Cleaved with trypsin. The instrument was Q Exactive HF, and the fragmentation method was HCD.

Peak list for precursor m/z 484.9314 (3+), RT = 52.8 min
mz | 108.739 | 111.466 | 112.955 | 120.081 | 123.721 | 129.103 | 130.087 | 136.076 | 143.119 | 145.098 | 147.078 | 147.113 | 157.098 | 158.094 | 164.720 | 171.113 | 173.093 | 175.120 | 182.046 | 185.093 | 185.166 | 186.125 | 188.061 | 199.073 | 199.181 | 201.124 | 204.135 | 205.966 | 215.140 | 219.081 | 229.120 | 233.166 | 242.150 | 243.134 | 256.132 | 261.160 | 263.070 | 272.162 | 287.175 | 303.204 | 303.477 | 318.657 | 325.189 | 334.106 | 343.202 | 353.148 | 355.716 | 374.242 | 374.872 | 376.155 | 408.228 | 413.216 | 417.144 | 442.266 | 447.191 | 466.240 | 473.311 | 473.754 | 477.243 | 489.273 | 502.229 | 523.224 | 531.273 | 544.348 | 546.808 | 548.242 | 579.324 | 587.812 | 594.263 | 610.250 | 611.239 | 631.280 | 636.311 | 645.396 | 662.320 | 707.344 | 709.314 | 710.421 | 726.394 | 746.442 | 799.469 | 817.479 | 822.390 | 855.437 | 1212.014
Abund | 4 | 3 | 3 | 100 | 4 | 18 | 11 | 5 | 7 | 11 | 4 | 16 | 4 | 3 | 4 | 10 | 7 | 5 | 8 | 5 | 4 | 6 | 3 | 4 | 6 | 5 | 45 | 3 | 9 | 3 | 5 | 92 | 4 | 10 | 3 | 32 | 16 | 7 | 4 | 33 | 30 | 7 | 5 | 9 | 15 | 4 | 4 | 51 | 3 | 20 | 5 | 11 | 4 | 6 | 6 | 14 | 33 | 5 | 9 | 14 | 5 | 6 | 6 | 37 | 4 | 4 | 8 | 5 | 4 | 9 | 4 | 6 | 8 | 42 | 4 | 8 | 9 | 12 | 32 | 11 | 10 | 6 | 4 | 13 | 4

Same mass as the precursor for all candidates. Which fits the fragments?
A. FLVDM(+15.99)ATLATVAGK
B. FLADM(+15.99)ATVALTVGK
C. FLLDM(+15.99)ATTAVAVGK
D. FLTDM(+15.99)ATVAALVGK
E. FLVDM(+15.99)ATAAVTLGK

The answer is FLLDM(+15.99)ATTAVAVGK, option C. b and y ions that find a matching peak: 4 for A, 5 for B, 13 for C, 5 for D and 3 for E.

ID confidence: almost certain
Assignments:
147.113 y1
204.135 y2
303.204 y3
473.311 y5
544.348 y6
645.396 y7
746.442 y8
817.479 y9
261.160 b2
374.242 b3
489.273 b4
636.311 b5
707.344 b6
129.103 y1-18
130.087 y1-17
186.125 y2-18
799.469 y9-18
473.754 y10-18^2
531.273 y11-18^2
587.812 y12-18^2
233.166 a2
143.119 internal AV-28
145.098 internal AT-28
157.098 internal VG
171.113 internal AV
173.093 internal AT
201.124 internal LD-28
219.081 internal M(+15.99)A
229.120 internal LD
242.150 internal AVA
263.070 internal DM(+15.99)
272.162 internal TAV
334.106 internal DM(+15.99)A
343.202 internal TAVA
376.155 internal LDM(+15.99)
447.191 internal LDM(+15.99)A
120.081 immonium F